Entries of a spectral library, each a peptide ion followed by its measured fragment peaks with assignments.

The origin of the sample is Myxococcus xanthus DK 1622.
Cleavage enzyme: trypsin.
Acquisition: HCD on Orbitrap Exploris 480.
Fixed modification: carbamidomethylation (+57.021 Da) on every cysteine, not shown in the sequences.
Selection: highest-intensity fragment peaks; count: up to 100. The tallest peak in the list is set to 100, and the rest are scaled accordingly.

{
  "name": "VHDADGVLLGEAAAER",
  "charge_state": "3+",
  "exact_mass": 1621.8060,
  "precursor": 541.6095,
  "mass_to_charge": [703.337, 694.316, 807.399, 517.272, 816.421, 446.235, 595.247, 646.315, 666.320, 375.198, 712.352, 304.162, 538.226, 779.401, 708.333, 625.317, 471.256, 498.575, 404.203, 315.168, 920.495, 685.319, 929.506, 911.444, 258.108, 577.239, 478.246, 352.166, 300.156, 358.172, 676.308, 345.154, 977.501, 423.198, 443.260, 453.245, 408.712, 524.315, 687.340, 619.323, 695.848, 347.662, 532.762, 567.254, 585.289, 565.275, 287.134, 789.391, 253.093, 748.365, 479.264, 527.271, 458.188, 489.254, 333.664, 460.744, 655.304, 691.356, 284.197, 921.482, 301.154, 439.156, 266.122, 628.314, 514.339, 661.351, 314.169, 654.307, 258.143, 839.427, 325.151, 311.172, 429.213, 516.239, 670.323, 335.175, 343.161, 668.305, 371.190, 694.473, 822.376, 324.658, 269.124, 329.186, 373.151, 641.830, 283.140, 442.260, 1106.553, 442.169, 913.503, 420.222, 823.392, 465.251, 334.161, 683.349, 251.149, 272.124, 821.408, 533.749],
  "abundance": [100, 73, 52, 33, 24, 22, 22, 20, 12, 12, 8, 6, 5, 5, 5, 5, 5, 4, 4, 4, 3, 3, 3, 3, 3, 3, 3, 3, 3, 3, 3, 3, 3, 3, 3, 3, 3, 3, 3, 2, 2, 2, 2, 2, 2, 2, 2, 2, 2, 2, 2, 2, 2, 2, 2, 2, 2, 2, 2, 2, 2, 2, 2, 2, 2, 2, 2, 2, 2, 2, 2, 1, 1, 1, 1, 1, 1, 1, 1, 1, 1, 1, 1, 1, 1, 1, 1, 1, 1, 1, 1, 1, 1, 1, 1, 1, 1, 1, 1, 1],
  "annotation": ["y7", "b7", "b8", "y5", "y8", "y4", "b6", "y6", "a7", "y3", "", "y2", "b5", "a8", "", "", "", "", "b8^2", "", "", "y7-18", "y9", "", "int(GEA)", "b6-18", "", "", "int(LGE)", "y3-17", "b7-18", "", "b10", "b4", "", "", "y8^2", "", "", "", "", "b7^2", "", "a6", "", "", "y2-17", "b8-18", "int(HD)", "", "", "", "", "b10^2", "", "b9^2", "", "", "int(LLG)", "", "", "int(HDAD)", "", "", "", "", "", "", "", "", "", "", "y4-17", "", "", "", "int(ADGV)", "", "int(LGEA)", "", "", "", "", "", "", "", "", "", "b11", "", "", "", "", "y9^2", "", "", "", "int(DGV)", "", ""]
}
Match probability: 99%

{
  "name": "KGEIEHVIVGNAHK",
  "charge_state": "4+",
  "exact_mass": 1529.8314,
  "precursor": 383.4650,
  "mass_to_charge": [377.534, 446.252, 389.710, 356.202, 356.532, 316.193, 357.711, 631.379, 414.253, 371.860, 350.526, 379.209, 397.215, 501.762, 250.166, 526.273, 379.460, 599.223, 353.182, 566.290, 339.166, 275.208, 354.164, 388.701, 388.294, 534.291, 625.345, 469.766, 694.350, 509.246, 347.680, 448.572, 778.411, 297.837, 453.755, 258.680, 499.326, 615.245, 516.354, 351.189, 284.171, 344.523, 793.420, 502.271, 485.583, 355.213, 510.773, 677.328, 445.245, 313.515, 371.529, 551.243, 714.416, 374.699, 250.614, 469.250, 379.705, 373.204, 276.127, 266.160, 344.852, 257.198, 391.128, 779.428, 557.295, 362.205, 501.209, 365.856, 263.070, 328.506, 439.760, 616.238, 540.272, 350.204, 500.222, 504.213, 308.164, 614.353, 415.552, 518.782, 326.172, 376.155, 738.430, 261.127, 743.309, 452.223, 381.198, 451.245, 856.390, 380.177, 375.456, 608.845, 487.777, 776.397, 633.262, 374.946, 581.217, 453.243, 313.175, 316.640],
  "abundance": [100, 53, 48, 47, 44, 23, 20, 18, 17, 17, 16, 16, 14, 14, 14, 14, 13, 13, 13, 13, 11, 11, 11, 11, 10, 10, 10, 10, 10, 10, 9, 9, 8, 8, 7, 7, 6, 6, 6, 6, 6, 6, 6, 5, 5, 5, 5, 5, 5, 5, 5, 4, 4, 4, 4, 4, 4, 4, 4, 4, 4, 4, 4, 4, 4, 4, 4, 4, 4, 3, 3, 3, 3, 3, 3, 3, 3, 3, 3, 3, 3, 3, 3, 3, 3, 3, 3, 3, 3, 3, 3, 3, 3, 2, 2, 2, 2, 2, 2, 2],
  "annotation": ["", "", "", "", "", "", "", "", "", "", "", "prec-17^4", "b7^2", "", "", "y5", "prec-17^4+i", "", "", "", "b6-17^2", "", "", "b7-17^2", "", "", "y6", "", "b6", "y5-17", "b6^2", "", "", "", "b8^2", "", "", "", "", "", "y2", "", "b7", "", "", "y3", "", "b6-17", "b8-17^2", "", "", "", "", "", "", "y4", "", "", "", "y2-18", "", "", "", "", "b5", "", "", "", "", "", "", "", "b5-17", "", "", "", "", "", "", "", "", "", "y7", "", "", "y4-17", "", "y4-18", "", "", "", "y11^2", "y9^2", "b7-17", "", "", "", "", "y6^2", ""]
}
Match probability: 99%

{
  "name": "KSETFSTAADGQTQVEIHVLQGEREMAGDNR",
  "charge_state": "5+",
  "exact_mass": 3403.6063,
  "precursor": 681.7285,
  "mass_to_charge": [852.410, 728.027, 289.162, 828.070, 927.450, 789.724, 763.362, 806.389, 781.375, 851.746, 688.331, 976.987, 373.179, 417.703, 688.676, 651.660, 784.052, 765.039, 593.293, 382.185, 688.996, 923.448, 719.396, 1041.515, 652.317, 845.742, 862.932, 737.856, 1091.542, 822.070, 694.346, 633.318, 989.534, 875.755, 834.399, 662.315, 852.726, 672.362, 718.391, 816.392, 631.784, 1041.016, 588.291, 1038.474, 618.972, 446.226, 575.620, 581.314, 869.747, 1060.569, 671.324, 576.290, 551.768, 1161.609, 663.308, 394.699, 567.752, 588.543, 818.461, 573.787, 426.709, 759.043, 584.036, 783.390, 301.114, 875.429, 678.331, 294.180, 408.699, 1070.545, 537.928, 626.309, 258.110, 817.042, 648.361, 617.302, 932.507, 678.530, 1032.511, 575.280, 671.124, 664.334, 1097.517, 1040.503, 355.200, 778.376, 745.363, 678.734, 546.526, 583.788, 722.032, 1133.552, 675.331, 613.294, 302.172, 770.718, 840.072, 639.305, 501.733, 988.531],
  "abundance": [100, 90, 73, 59, 48, 45, 45, 42, 40, 40, 40, 38, 36, 35, 35, 32, 29, 26, 26, 25, 25, 23, 23, 23, 23, 22, 21, 20, 20, 20, 19, 18, 17, 17, 17, 17, 16, 16, 16, 16, 15, 15, 15, 14, 13, 13, 12, 12, 12, 12, 11, 11, 11, 11, 10, 10, 10, 10, 10, 10, 10, 10, 9, 9, 9, 9, 9, 9, 9, 9, 9, 9, 9, 8, 8, 8, 8, 8, 8, 8, 8, 8, 8, 8, 7, 7, 7, 7, 7, 7, 7, 7, 7, 7, 7, 7, 7, 7, 6, 6],
  "annotation": ["b8", "y19^3", "y2", "y22^3", "y16^2", "y21^3", "b7-18", "y14^2", "b7", "y23^3", "y12^2", "y17^2", "", "b8-18^2", "", "y17^3", "", "", "b5", "b7-18^2", "", "b9", "", "y18^2+i", "", "", "y15^2", "y13^2", "y19^2", "", "y18^3", "", "", "y24^3+i", "b8-18", "b6-18", "", "", "", "", "y11^2", "y18^2", "", "b10", "", "b4", "y15^3", "", "", "", "", "", "", "", "b6-17", "", "y10^2", "", "", "", "b8^2", "", "", "", "int(DGQ)", "y24^3", "prec-17^5", "", "", "", "y14^3", "", "int(AAD)", "", "", "", "", "prec-17^5+i", "y18-17^2", "b5-18", "", "", "", "", "", "", "", "prec-17^5+2i", "", "", "", "", "", "", "", "y20^3", "", "", "", ""]
}
Match probability: 99%

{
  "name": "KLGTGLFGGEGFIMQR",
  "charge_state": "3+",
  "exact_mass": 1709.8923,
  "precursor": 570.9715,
  "mass_to_charge": [547.302, 434.218, 751.392, 763.382, 694.372, 1017.537, 303.177, 994.474, 831.472, 1164.603, 717.432, 937.457, 960.512, 499.299, 762.880, 880.433, 274.154, 286.151, 774.449, 501.302, 472.252, 542.367, 417.193, 620.315, 552.352, 329.183, 727.866, 318.183, 457.276, 391.163, 673.358, 813.465, 462.753, 976.475, 436.219, 689.442, 672.352, 922.482, 727.363, 262.119, 560.308, 787.442, 1146.611, 924.503, 301.115, 786.439, 373.733, 862.430, 1026.462, 754.383, 762.390, 442.268, 439.267, 301.187, 746.460, 819.926, 347.691, 559.804, 932.518, 943.505, 462.257, 476.250, 533.280, 402.247, 785.448, 1025.463, 853.419, 939.455, 923.498, 430.171, 882.432, 260.106, 565.305, 448.181, 547.412, 699.417, 363.168, 671.346, 568.808, 847.436, 458.241, 669.342, 460.229, 989.542, 414.273, 999.539, 299.209, 261.159, 461.749, 376.196, 269.121, 345.156, 562.276, 509.276, 1136.622, 488.738, 448.254, 1054.540, 726.872, 515.264],
  "abundance": [100, 99, 81, 31, 29, 29, 22, 20, 19, 16, 16, 12, 11, 11, 10, 10, 10, 9, 9, 7, 7, 7, 6, 6, 5, 5, 5, 5, 5, 5, 5, 5, 5, 4, 4, 4, 4, 4, 4, 4, 4, 4, 4, 4, 4, 4, 4, 4, 4, 3, 3, 3, 3, 3, 3, 3, 3, 3, 3, 3, 3, 3, 3, 3, 3, 3, 3, 3, 3, 3, 3, 3, 3, 3, 3, 3, 3, 3, 2, 2, 2, 2, 2, 2, 2, 2, 2, 2, 2, 2, 2, 2, 2, 2, 2, 2, 2, 2, 2, 2],
  "annotation": ["y4", "y3", "y6", "", "y5", "b11", "y2", "y9", "b9", "b12", "b7", "y8", "b10", "", "", "y7", "y4^2", "y2-17", "b8", "", "b10-17^2", "", "y3-17", "", "b6-18", "int(LGTG)", "", "int(GLF)", "b5", "int(FGGE)", "", "b9-18", "", "y9-18", "", "", "", "", "", "int(FGG)", "", "", "", "", "int(GGEG)", "", "", "y7-18", "", "", "", "", "b5-18", "", "a8", "", "y5^2", "", "a10", "", "", "", "", "", "", "", "", "", "", "", "", "int(MQ)", "", "", "", "b7-18", "", "", "", "", "", "", "y8-18^2", "a11", "", "", "b3", "int(LF)", "", "y6^2", "", "", "y10-18^2", "b11^2", "", "y9-18^2", "", "", "", ""]
}
Match probability: 99%